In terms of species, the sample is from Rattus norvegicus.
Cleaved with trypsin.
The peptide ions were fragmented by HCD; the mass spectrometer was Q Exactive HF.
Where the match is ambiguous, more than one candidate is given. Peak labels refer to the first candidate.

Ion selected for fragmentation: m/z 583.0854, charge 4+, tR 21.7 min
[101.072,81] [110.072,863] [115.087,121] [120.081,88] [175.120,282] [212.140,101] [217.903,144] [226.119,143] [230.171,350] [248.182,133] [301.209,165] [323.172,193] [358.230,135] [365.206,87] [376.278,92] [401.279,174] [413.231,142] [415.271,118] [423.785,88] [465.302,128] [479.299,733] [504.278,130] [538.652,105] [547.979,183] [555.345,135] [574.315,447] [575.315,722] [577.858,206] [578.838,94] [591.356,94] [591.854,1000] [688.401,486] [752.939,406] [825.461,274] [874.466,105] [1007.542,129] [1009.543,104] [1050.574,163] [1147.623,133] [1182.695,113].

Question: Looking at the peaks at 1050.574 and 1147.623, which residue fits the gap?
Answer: The two peaks differ by 97.049; this matches proline (P), residue mass 97.053.

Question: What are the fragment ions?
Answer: y1 175.120, y4 504.278, y5 575.315, y6 688.401, y7 825.461, y7^2 413.231, y9 1050.574, y10 1147.623, y10^2 574.315, b3^2 415.271, b4^2 479.299, b6 1182.695, b6^2 591.854, b9^2 752.939, b10^3 547.979, QP internal 226.119, PQP internal 323.172, Q immonium 101.072, H immonium 110.072, whole tag 230.171

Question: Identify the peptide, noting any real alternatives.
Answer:
1. (+229.16)-K(+229.16)QNQPQPPQHLALSER, probability 0.99

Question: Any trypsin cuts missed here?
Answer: Missed after K1; count 1.

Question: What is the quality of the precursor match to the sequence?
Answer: The calculated value is m/z 583.0840, and the resulting error is +2.4 ppm.